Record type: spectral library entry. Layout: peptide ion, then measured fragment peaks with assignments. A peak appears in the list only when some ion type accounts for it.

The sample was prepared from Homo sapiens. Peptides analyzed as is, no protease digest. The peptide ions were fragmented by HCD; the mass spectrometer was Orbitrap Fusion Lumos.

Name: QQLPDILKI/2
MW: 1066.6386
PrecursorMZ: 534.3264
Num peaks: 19
132.102 333 y1
239.113 185 b2-H2O
240.098 644 b2-NH3
257.125 191 b2
260.197 490 y2
326.171 614 int LPD
349.725 398 y6++
352.198 224 b3-H2O
353.181 161 b3-NH3
370.207 167 b3
373.280 156 y3
439.255 245 int LPDI
525.320 465 precursor-H2O++
564.279 224 b5-H2O
567.351 185 int PDILK
677.361 286 b6-H2O
698.445 999 y6
790.447 471 b7-H2O
811.528 348 y7
Conf.: 99%